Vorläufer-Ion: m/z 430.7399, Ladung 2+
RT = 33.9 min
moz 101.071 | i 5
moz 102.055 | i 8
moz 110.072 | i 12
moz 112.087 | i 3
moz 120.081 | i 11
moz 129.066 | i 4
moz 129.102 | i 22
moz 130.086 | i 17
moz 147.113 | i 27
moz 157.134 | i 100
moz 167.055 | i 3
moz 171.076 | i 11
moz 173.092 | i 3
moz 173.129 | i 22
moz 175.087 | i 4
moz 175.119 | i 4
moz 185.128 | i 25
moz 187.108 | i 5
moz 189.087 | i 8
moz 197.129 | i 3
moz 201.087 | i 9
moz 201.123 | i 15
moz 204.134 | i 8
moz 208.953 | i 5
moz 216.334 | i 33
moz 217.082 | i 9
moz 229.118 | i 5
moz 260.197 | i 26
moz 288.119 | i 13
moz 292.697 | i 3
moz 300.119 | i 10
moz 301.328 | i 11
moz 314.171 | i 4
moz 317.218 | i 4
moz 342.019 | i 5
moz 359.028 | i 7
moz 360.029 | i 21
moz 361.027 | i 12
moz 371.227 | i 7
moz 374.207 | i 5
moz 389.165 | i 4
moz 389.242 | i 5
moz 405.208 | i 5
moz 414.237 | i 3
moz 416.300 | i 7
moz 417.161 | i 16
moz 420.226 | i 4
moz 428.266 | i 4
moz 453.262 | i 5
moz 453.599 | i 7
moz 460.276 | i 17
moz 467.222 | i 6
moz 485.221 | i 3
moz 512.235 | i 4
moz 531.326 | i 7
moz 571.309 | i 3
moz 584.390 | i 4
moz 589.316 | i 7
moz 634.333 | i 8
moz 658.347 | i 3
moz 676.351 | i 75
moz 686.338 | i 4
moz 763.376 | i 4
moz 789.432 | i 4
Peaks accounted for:
147.113 y1
260.197 y2
389.242 y3
460.276 y4
589.316 y5
676.351 y6
789.432 y7
185.128 b2
129.102 y1-18
130.086 y1-17
371.227 y3-18
571.309 y5-18
157.134 a2
173.092 EA-28 internal
173.129 LS-28 internal
189.087 SE-28 internal
201.087 EA internal
201.123 LS internal
217.082 SE internal
288.119 SEA internal
314.171 AEL internal
417.161 SEAE internal
102.055 imm E
Top hit: ALSEAELK (confidence 99%)
Modifications: none
Precursor error: +0.2 ppm
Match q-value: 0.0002
Protein's organism: Mus musculus
Order taken from the database: none

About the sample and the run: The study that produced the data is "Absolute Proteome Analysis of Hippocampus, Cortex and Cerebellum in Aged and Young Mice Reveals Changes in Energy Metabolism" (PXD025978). The analysed material came from Mus musculus. Sample details: strain: C57BL/10J; extract: SDS lysate, MED FASP LysC and trypsin digest. Cleavage enzyme: trypsin. The spectra come from Q Exactive HF, and fragmentation was by HCD.